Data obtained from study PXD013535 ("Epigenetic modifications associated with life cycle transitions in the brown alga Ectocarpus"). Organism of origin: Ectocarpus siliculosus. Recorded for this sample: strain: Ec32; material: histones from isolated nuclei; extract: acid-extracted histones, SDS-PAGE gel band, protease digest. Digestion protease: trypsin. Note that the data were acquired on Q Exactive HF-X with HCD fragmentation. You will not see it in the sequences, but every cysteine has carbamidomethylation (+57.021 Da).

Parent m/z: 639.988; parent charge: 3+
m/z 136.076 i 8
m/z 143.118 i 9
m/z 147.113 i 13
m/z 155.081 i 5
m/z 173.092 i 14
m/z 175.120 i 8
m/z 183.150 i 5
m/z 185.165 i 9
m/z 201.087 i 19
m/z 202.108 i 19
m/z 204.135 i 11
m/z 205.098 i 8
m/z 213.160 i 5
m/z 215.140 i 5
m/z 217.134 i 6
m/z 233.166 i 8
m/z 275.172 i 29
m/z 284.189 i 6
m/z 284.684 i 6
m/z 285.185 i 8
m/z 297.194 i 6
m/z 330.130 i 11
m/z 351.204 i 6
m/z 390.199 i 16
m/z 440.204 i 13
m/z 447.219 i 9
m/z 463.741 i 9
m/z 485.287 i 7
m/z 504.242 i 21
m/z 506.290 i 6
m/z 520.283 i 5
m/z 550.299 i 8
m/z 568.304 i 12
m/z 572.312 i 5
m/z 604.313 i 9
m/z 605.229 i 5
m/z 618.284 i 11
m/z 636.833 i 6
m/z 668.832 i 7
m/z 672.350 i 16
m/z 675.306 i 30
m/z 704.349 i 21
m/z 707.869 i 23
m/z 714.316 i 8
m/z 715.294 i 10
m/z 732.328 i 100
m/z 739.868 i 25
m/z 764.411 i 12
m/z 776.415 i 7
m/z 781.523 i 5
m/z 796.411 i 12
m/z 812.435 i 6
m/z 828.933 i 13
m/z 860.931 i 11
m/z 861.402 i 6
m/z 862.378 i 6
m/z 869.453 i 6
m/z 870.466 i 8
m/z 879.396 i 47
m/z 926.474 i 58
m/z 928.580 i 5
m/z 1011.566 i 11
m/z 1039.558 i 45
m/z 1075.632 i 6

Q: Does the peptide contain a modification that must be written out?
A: Yes, namely deamidation on N18.

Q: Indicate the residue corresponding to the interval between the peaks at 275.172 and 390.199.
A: Peak-to-peak difference 115.027; matches asparagine (N) with deamidation, residue mass 115.027.

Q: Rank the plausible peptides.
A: KPAPSSPFGGLFGGNGGN[+0.9840]GAK
Chance of being right: 0.98

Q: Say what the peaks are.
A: y1 147.113 | y3 275.172 | y4 390.199 | y5 447.219 | y6 504.242 | y7 618.284 | y8 675.306 | y9 732.328 | y10 879.396 | y10++ 440.204 | b3 297.194 | b8 812.435 | b9 869.453 | b10 926.474 | b10++ 463.741 | b11 1039.558 | b11++ 520.283 | y10-NH3 862.378 | b6-H2O 550.299 | a11 1011.566 | internal-FG 205.098